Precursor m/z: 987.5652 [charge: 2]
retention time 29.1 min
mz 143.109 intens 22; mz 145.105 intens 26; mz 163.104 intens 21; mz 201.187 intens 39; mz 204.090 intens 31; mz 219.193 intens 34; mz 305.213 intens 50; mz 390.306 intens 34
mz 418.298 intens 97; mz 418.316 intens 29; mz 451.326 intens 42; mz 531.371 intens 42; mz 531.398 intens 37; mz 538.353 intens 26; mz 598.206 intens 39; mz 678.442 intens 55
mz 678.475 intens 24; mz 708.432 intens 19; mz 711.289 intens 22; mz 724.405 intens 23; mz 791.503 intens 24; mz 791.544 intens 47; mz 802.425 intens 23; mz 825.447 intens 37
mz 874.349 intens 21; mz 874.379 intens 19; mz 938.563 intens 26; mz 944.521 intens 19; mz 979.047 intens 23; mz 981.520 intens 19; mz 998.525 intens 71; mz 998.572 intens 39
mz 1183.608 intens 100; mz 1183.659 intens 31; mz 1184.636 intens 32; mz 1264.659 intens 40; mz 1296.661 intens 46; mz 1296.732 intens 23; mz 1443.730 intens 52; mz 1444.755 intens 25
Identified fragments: 802.425: y7, 998.525: y9, 1183.608: y11, 1443.730: y13, 418.298: b1, 531.371: b2, 678.442: b3, 791.544: b4, 981.520: y9-NH3, 390.306: a1, 979.047: p-NH3^2+, 305.213: whole tag
Rank 1: [iTRAQ8plex]-IIFIGQPVNSQVAQR
Estimated confidence: 90%
Mods: an iTRAQ 8-plex tag on the N-terminus | Precursor mass error: -10.5 ppm | Share of listed intensity explained: 43%

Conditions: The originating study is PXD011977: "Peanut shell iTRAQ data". Species of origin: Arachis hypogaea. Sample details: run type: fraction series; material: shell; extract: high-pH reversed-phase peptide fraction; itraq channels: mixed treatment conditions. The digesting enzyme was trypsin. Mass spectrometer: TripleTOF 5600.